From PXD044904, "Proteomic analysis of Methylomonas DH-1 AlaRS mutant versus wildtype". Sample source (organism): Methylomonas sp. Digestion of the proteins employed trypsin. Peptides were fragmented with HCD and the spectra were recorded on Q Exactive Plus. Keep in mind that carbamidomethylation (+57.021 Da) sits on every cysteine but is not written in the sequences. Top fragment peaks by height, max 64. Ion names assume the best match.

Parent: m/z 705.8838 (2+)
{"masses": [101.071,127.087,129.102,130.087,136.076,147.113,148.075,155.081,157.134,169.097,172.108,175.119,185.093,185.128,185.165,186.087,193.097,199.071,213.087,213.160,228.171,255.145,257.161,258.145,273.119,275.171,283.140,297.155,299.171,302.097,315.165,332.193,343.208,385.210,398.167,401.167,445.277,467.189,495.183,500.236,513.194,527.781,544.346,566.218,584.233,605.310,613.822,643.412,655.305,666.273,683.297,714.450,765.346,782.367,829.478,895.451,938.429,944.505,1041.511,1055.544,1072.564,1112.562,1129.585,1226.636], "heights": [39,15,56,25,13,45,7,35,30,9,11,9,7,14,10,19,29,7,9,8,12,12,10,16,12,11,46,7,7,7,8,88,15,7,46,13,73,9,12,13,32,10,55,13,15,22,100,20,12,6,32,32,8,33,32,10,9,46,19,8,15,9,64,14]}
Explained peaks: y1 +K (147.113); y2 +Q (275.171); y3 +G (332.193); y4 +I (445.277); y5 +V (544.346); y6 +V (643.412); y7 +A (714.450); y8 +D (829.478); y9 +D (944.505); y10 +Q (1072.564); y11 +G (1129.585); y12 +P (1226.636); y12 2+ (613.822); b2 +LA (185.128); y1-H2O (129.102); y1-NH3 (130.087); y2-H2O (257.161); y2-NH3 (258.145); y3-NH3 (315.165); y10-NH3 (1055.544); y10-H2O 2+ (527.781); y11-NH3 (1112.562); y12-NH3 2+ (605.310); a2 (157.134); internal PG-CO (127.087); internal PG (155.081); internal AP (169.097); internal VI-CO (185.165); internal GQ (186.087); internal VI (213.160); internal PGQ (283.140); internal IGQ (299.171); internal DDA (302.097); internal DAVV (385.210); internal PGQD (398.167); internal DDAV (401.167); internal PGQDD (513.194); internal PGQDDA (584.233); Imm-Q (101.071)
Hits: {"LAPGQDDAVVIGQK": "99%"}
Molecular formula: C61H103N17O21 | Calculated mass: 1409.7514 Da | Explained intensity: 77% | Bond coverage: 12 of 13 | Residues whose order the peaks leave open: L1-A2